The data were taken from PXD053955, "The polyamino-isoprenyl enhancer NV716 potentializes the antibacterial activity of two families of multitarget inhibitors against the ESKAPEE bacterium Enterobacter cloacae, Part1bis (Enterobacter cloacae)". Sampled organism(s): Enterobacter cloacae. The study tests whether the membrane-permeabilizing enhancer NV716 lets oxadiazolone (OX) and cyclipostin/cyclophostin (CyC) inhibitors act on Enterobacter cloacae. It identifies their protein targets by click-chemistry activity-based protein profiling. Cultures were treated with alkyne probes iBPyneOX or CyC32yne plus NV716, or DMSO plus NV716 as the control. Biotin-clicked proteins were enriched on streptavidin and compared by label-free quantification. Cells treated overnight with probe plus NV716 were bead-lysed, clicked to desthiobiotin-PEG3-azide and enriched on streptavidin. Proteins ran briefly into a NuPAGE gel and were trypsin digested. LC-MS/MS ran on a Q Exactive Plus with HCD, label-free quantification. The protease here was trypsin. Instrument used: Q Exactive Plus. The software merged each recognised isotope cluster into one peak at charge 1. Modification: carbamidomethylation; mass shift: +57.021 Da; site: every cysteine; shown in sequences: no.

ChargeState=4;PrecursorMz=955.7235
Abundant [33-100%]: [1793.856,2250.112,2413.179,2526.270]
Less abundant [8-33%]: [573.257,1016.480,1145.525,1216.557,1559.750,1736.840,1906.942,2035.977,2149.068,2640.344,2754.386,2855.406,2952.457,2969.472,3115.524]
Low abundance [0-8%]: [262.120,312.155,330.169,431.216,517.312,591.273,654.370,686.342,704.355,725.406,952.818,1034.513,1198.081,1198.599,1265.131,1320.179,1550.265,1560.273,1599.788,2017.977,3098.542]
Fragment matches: 262.120 -> int(FN), 312.155 -> b3-H2O, 330.169 -> b3, 431.216 -> b4, 517.312 -> y5, 573.257 -> y10 2+, 654.370 -> y6, 686.342 -> b7-H2O, 704.355 -> b7, 725.406 -> y7, 1016.480 -> y9, 1145.525 -> y10, 1198.081 -> y22-H2O 2+, 1216.557 -> y11, 1320.179 -> y24 2+, 1550.265 -> y28-NH3 2+, 1599.788 -> y15, 1736.840 -> y16, 1793.856 -> y17, 1906.942 -> y18, 2017.977 -> y19-H2O, 2035.977 -> y19, 2149.068 -> y20, 2250.112 -> y21, 2413.179 -> y22, 2526.270 -> y23, 2754.386 -> y25, 2855.406 -> y26, 2952.457 -> y27-NH3, 2969.472 -> y27, 3098.542 -> y28-H2O
Likeliest peptide: ITDTSSVFNTDLLYTIELGHGLNVAECMAHSALAR 99%
Chemical formula: C165H263N45O55S2; Precursor error: +1.1 ppm; Bonds covered: 22 of 34; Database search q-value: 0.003; Precursor neutral mass: 3818.865 Da; Order not shown by the fragments: I1-D3, S5-V7, G21-V24, C27-M28, S31-R35